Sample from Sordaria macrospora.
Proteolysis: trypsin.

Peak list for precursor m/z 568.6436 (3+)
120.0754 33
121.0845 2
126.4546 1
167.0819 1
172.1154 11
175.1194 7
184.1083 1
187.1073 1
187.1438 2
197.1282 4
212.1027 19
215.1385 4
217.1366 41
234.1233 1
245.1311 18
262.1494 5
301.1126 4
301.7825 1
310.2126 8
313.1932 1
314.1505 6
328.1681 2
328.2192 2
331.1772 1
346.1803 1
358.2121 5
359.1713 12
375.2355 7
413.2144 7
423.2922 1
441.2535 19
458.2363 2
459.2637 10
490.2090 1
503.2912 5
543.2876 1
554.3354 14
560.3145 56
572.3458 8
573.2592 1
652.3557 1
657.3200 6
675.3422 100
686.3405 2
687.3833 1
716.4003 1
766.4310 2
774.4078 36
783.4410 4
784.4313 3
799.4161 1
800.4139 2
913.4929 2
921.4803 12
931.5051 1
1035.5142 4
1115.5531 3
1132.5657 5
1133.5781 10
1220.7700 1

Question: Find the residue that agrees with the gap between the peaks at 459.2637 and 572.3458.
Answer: Here the gap is 113.0821, a match for leucine or isoleucine (L/I) with its residue mass of 113.0841.

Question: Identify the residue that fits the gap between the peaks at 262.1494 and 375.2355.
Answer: A difference of 113.0861 is observed; it matches leucine or isoleucine (L/I), residue mass 113.0841.

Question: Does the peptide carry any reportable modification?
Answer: None.

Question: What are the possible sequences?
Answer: MILTLPNFVDGQLSR
Posterior probability: 0.99
Close rivals: none

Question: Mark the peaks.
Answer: 175.1194 y1+ +R; 262.1494 y2+ +S; 375.2355 y3+ +L; 503.2912 y4+ +Q; 560.3145 y5+ +G; 675.3422 y6+ +D; 774.4078 y7+ +V; 921.4803 y8+ +F; 1035.5142 y9+ +N; 1132.5657 y10+ +P; 245.1311 b2+ +MI; 358.2121 b3+ +L; 459.2637 b4+ +T; 572.3458 b5+ +L; 783.4410 b7+ +PN; 543.2876 y5-NH3+; 657.3200 y6-H2O+; 1115.5531 y10-NH3+; 441.2535 b4-H2O+; 554.3354 b5-H2O+; 913.4929 b8-NH3+; 217.1366 a2+; 184.1083 int PN-CO; 187.1438 int LT-CO; 197.1282 int LT-H2O; 212.1027 int PN; 215.1385 int LT; 301.1126 int DGQ; 310.2126 int ILT-H2O; 328.2192 int ILT; 359.1713 int PNF; 458.2363 int PNFV

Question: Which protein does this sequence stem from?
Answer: Uncharacterized protein (SMACR_07351, A0A8S8ZNR5), residues 437 to 451.